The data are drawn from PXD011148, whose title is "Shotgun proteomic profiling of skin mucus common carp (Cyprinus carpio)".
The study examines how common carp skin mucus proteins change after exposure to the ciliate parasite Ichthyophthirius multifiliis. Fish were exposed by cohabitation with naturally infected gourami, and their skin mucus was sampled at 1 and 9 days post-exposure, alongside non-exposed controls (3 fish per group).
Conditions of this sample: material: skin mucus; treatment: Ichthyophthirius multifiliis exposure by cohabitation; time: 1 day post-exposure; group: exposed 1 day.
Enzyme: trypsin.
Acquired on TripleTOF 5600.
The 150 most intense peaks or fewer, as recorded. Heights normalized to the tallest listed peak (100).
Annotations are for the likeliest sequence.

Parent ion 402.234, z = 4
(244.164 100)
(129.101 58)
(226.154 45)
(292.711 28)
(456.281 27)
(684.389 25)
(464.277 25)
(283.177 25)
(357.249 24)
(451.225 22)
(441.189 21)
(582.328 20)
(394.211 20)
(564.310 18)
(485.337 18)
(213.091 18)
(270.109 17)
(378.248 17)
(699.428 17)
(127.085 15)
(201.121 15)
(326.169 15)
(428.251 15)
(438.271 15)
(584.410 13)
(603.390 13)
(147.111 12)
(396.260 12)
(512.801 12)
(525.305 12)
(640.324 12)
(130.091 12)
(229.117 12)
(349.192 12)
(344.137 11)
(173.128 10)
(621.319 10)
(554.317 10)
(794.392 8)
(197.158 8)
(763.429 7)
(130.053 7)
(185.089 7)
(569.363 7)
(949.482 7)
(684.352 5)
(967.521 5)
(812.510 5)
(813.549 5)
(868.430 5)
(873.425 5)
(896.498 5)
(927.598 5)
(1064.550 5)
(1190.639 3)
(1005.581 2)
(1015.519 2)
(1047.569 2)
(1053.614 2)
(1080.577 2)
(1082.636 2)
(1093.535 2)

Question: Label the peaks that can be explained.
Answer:
| m/z | ion |
|---|---|
| 147.11 | y1 +K |
| 244.16 | y2 +P |
| 357.25 | y3 +I |
| 485.34 | y4 +K |
| 584.41 | y5 +V |
| 292.71 | y5++ |
| 699.43 | y6 +D |
| 812.51 | y7 +L |
| 464.28 | y8++ +D |
| 512.80 | y9++ +P |
| 283.18 | b3 +GPK |
| 396.26 | b4 +L |
| 525.31 | b5 +E |
| 582.33 | b6 +G |
| 794.39 | b8 +PD |
| 129.10 | y1-H2O |
| 226.15 | y2-H2O |
| 378.25 | b4-H2O |
| 564.31 | b6-H2O |
| 127.09 | a2 |
| 201.12 | int(DL-CO) |
| 229.12 | int(DL) |
| 270.11 | int(GPD) |
| 326.17 | int(PDL) |
| 428.25 | int(KLEG) |
| 456.28 | int(LDVK) |

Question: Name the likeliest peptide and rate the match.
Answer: GPKLEGPDLDVKIPK
How sure: 99%

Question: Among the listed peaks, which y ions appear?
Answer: y1, y2, y3, y4, y5, y6, y7, y8 and y9.